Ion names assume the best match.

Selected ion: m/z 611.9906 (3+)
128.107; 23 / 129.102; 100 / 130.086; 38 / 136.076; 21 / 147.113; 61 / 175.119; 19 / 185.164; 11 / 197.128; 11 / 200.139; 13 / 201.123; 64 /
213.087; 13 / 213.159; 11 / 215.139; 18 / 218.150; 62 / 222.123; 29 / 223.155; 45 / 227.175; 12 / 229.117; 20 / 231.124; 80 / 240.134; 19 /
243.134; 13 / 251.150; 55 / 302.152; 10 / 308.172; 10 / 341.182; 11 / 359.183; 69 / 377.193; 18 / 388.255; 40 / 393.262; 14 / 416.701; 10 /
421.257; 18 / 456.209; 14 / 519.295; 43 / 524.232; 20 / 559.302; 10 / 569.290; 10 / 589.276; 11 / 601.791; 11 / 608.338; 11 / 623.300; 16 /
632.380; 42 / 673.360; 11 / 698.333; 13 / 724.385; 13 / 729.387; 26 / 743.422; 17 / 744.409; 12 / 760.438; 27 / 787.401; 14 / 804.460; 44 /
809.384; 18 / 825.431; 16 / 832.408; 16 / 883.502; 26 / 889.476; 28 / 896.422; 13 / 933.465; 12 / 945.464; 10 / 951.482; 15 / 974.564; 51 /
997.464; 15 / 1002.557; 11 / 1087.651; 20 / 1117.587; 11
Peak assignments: {"y1-H2O": 129.102, "y1-NH3": 130.086, "y1": 147.113, "y2-H2O": 200.139, "y2-NH3": 201.123, "int. PD": 213.087, "int. LE-CO": 215.139, "y2": 218.150, "b2-H2O": 222.123, "int. DL": 229.117, "b2": 240.134, "int. LE": 243.134, "int. LMG": 302.152, "int. PDK": 341.182, "b6^2+": 359.183, "b3": 377.193, "y4": 388.255, "b7^2+": 416.701, "int. PDKD": 456.209, "y5": 519.295, "y10^2+": 559.302, "int. PDKDL": 569.290, "b5": 589.276, "b10^2+": 601.791, "y6": 632.380, "int. PDKDLE": 698.333, "y13^2+": 729.387, "y7": 760.438, "y8": 889.476, "y9": 1002.557, "y10": 1117.587}
Call: [Gln->pyro-Glu]-QKHPDKDLEQLMGIAK
Conf.: 0.99
Formula: C80H132N22O25S | Share of listed intensity explained: 55% | Cleavages seen: 12 of 15 | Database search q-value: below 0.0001 | Precursor neutral mass: 1832.950 Da | Residues whose order the peaks leave open: Q1-K2, P4-D5, G13-I14
Likely co-fragmented peptide: HLGLPVFNTVK/2 at m/z 612.86, with b2 251.150, b3 308.172, b4 421.257, y5 608.338, y7 804.460, y9 974.564, y10 1087.651

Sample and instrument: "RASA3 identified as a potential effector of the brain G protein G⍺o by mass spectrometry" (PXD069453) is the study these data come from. The specimen is from Mus musculus. The sample: material: whole brain lysate immunoprecipitate; treatment: anti-Gαo IP, GDP; dose: 100 µM nucleotide; extract: gel plug in-gel tryptic digest. The proteins were cleaved with trypsin. These are HCD spectra acquired on Q Exactive Plus.